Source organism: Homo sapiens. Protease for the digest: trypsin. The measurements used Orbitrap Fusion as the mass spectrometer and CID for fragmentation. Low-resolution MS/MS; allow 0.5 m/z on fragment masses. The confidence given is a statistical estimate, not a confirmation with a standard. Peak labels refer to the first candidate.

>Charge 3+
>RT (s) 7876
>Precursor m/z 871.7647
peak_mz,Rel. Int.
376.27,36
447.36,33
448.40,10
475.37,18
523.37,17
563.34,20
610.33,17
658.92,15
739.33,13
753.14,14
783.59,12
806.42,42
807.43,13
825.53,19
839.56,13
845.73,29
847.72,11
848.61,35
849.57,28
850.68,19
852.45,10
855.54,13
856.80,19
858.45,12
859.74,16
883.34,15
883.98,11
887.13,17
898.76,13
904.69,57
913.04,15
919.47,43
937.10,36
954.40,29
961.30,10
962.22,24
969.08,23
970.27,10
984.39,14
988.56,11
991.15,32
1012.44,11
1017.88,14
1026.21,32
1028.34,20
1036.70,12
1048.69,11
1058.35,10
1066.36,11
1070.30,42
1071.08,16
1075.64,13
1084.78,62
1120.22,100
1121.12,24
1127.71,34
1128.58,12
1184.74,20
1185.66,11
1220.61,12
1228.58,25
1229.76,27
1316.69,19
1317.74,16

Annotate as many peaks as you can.
y4 = 475.37, y8 = 919.47, y9 +E = 1048.69, y11^2+ +VK[+229.1629] = 753.14, y14^2+ +FGV = 904.69, y15^2+ +D = 962.22, y16^2+ +Q = 1026.21, b3 +[+229.1629]-SMD = 563.34, b5 +QD = 806.42, b10^2+ = 783.59, b13^2+ +EEI = 969.08, b14^2+ +S = 1012.44, b15^2+ +D = 1070.30, b16^2+ +D = 1127.71, b17^2+ +N = 1184.74, b5 isotope = 807.43

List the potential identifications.
[+229.1629]-SMDQDFGVVK[+229.1629]EEISDDNAR (confidence 99%)

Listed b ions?
b3, b5, b10, b13, b14, b15, b16 and b17.